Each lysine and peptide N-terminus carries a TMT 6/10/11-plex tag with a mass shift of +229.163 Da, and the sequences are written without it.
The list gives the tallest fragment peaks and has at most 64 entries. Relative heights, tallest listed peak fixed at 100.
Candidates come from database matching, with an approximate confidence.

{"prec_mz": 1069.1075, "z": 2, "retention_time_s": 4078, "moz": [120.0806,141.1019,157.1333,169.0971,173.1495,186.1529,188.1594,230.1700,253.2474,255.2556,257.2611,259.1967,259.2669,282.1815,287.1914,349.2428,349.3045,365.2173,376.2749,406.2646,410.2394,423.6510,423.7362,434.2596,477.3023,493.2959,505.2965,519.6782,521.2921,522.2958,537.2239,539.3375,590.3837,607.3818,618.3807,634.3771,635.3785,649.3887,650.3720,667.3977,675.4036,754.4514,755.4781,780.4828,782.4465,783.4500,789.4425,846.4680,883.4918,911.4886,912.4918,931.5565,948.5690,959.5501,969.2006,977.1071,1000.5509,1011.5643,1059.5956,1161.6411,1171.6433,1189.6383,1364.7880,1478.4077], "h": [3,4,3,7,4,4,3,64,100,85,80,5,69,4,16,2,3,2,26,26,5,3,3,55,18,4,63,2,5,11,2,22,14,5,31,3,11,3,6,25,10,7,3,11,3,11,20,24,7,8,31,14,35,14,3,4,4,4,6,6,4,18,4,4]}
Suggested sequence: GFAIGNGLTEPAIQYK (0.99)
PTMs: only the fixed ones
Theoretical neutral mass: 2136.1985 Da
Precursor error: +0.9 ppm
Explained intensity: 53%
Species: Pisum sativum
Precursor neutral mass: 2136.200 Da
Order taken from the database: T9-E10, P11-A12
Assignments: 120.0806 is F immonium, 141.1019 is internal PA-CO, 169.0971 is internal PA, 230.1700 is cleaved tag, 259.1967 is a1, 282.1815 is internal PAI, 287.1914 is b1, 376.2749 is y1, 406.2646 is a2, 410.2394 is internal PAIQ, 434.2596 is b2, 477.3023 is a3, 505.2965 is b3, 539.3375 is y2, 590.3837 is a4, 618.3807 is b4, 649.3887 is y3-H2O, 650.3720 is y3-NH3, 667.3977 is y3, 675.4036 is b5, 780.4828 is y4, 789.4425 is b6, 846.4680 is b7, 931.5565 is a8, 948.5690 is y6, 959.5501 is b8, 1059.5956 is y7-H2O, 1161.6411 is y8-NH3, 1189.6383 is b10

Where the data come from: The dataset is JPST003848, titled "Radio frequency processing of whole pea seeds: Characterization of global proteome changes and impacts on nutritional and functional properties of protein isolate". The sample derives from Lathyrus oleraceus subsp. oleraceus. The sample: material: seed protein isolate. Peptides were produced with trypsin as the protease. The instrument in this experiment was Q Exactive.